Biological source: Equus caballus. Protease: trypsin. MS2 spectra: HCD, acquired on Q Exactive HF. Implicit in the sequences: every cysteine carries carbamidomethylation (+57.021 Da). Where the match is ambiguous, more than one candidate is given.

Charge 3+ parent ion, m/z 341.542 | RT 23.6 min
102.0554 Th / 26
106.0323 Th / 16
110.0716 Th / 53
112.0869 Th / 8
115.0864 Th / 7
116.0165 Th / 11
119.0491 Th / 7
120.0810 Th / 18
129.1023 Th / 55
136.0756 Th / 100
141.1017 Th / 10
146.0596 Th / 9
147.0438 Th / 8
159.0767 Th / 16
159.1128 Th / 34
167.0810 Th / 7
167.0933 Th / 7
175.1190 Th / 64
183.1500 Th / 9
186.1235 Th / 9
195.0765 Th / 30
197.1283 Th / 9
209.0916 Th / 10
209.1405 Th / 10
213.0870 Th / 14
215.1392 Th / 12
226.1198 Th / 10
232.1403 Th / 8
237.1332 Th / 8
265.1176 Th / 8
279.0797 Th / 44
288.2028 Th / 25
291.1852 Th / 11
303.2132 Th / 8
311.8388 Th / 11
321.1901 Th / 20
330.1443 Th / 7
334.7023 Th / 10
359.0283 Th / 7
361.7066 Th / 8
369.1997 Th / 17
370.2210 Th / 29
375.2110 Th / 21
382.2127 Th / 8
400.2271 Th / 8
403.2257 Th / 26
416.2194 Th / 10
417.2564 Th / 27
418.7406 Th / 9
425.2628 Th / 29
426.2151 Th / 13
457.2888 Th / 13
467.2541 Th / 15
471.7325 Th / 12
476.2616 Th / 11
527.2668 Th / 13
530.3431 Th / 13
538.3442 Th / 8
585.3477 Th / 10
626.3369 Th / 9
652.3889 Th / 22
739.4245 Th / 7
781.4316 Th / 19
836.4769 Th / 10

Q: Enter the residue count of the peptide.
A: Number of residues: 8.

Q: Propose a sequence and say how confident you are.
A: KIENIHIR (prob. 99%)

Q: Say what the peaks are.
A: imm. E at 102.0554 | imm. H at 110.0716 | imm. R-NH3 at 112.0869 | y1 at 175.1190 | y2 at 288.2028 | y6-H2O^2+ at 382.2127 | y3 at 425.2628 | y4 at 538.3442 | y5 at 652.3889 | y6 at 781.4316